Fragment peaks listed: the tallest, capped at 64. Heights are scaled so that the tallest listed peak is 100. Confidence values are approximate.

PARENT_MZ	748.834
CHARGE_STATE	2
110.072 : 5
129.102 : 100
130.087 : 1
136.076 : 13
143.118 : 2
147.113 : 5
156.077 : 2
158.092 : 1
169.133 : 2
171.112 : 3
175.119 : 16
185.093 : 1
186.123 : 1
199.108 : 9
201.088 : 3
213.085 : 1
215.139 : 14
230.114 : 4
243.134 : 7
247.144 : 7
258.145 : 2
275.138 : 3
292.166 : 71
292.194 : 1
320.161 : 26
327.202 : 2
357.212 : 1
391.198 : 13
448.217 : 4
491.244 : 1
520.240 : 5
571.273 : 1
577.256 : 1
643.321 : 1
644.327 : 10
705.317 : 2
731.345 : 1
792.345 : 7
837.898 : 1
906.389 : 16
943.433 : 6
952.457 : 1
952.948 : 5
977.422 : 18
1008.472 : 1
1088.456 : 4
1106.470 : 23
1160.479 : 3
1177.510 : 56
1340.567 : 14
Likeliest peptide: (+57.02)-VYAEANSQESADR
How sure: 80%
Observed mass: 1495.653 Da
Marked peaks: 129.102: a1, 136.076: Y immonium, 158.092: y1-NH3, 175.119: y1, 201.088: internal AE, 292.166: a2, 320.161: b2, 391.198: b3, 448.217: y4, 520.240: b4, 577.256: y5, 705.317: b6, 792.345: b7, 906.389: y8, 977.422: y9, 1088.456: y10-H2O, 1106.470: y10, 1160.479: y11-NH3, 1177.510: y11, 1340.567: y12

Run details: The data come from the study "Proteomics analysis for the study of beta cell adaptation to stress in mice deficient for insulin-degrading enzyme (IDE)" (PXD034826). Sampled organism(s): Mus musculus. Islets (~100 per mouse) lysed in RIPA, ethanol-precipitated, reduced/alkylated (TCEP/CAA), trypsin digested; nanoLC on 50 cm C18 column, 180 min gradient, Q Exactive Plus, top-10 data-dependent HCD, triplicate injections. Experimental condition: strain: NOD; material: pancreatic islets. Proteolysis was carried out with trypsin. Note that fragments of known charge are reported as if singly charged.